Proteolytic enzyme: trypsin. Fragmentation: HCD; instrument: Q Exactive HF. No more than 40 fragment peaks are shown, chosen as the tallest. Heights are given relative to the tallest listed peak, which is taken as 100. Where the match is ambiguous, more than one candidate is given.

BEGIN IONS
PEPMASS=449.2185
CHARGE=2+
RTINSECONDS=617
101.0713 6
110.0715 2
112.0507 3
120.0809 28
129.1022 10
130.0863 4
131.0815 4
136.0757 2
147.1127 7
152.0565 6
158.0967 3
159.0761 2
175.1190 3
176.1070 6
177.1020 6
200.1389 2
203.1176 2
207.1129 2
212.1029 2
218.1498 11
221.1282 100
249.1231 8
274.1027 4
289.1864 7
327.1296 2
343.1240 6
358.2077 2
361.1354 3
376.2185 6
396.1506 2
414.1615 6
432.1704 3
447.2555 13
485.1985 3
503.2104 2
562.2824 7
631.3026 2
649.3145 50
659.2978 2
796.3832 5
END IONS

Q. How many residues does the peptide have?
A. Residue count: 9.

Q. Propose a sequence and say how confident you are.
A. TFSDASAAK (99%)

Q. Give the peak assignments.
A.
* 120.0809 = imm. F
* 129.1022 = y1-H2O+
* 130.0863 = y1-NH3+
* 131.0815 = internal AS-CO
* 147.1127 = y1+
* 159.0761 = internal AS
* 200.1389 = y2-H2O+
* 218.1498 = y2+
* 221.1282 = a2+
* 249.1231 = b2+
* 274.1027 = internal SDA
* 289.1864 = y3+
* 358.2077 = y4-H2O+
* 361.1354 = internal SDAS
* 376.2185 = y4+
* 447.2555 = y5+
* 562.2824 = y6+
* 631.3026 = y7-H2O+
* 649.3145 = y7+
* 796.3832 = y8+

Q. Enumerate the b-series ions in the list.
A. b2.

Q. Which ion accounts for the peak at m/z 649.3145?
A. Assignment for m/z 649.3145: y7+, i.e. the last 7 residues (SDASAAK), charge 1+.

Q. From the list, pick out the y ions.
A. y1, y2, y3, y4, y5, y6, y7 and y8.

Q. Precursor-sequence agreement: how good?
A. The error is -1.7 ppm, given a calculated m/z of 449.2193.